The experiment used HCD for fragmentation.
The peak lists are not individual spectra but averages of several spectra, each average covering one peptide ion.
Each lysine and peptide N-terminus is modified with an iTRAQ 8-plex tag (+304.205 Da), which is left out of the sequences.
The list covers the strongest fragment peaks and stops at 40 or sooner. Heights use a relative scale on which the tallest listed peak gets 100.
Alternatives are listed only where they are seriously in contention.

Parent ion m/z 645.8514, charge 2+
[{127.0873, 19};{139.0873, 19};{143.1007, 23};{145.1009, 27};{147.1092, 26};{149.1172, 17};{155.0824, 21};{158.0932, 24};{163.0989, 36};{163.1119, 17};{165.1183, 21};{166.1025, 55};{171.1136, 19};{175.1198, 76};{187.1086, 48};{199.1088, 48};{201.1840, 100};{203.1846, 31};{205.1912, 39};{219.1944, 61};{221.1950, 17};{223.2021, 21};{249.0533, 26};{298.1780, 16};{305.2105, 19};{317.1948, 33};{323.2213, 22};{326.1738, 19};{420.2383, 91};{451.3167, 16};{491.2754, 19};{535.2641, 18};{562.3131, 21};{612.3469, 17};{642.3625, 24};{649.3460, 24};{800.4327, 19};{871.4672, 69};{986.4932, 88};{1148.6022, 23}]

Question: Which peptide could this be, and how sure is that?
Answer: DAASPVEAAR, secure

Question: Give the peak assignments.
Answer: 158.0932 = y1-NH3, 175.1198 = y1, 305.2105 = cleaved tag, 317.1948 = y3, 326.1738 = internal PVE, 420.2383 = b1, 491.2754 = b2, 562.3131 = b3, 642.3625 = y6, 649.3460 = b4, 800.4327 = y8, 871.4672 = y9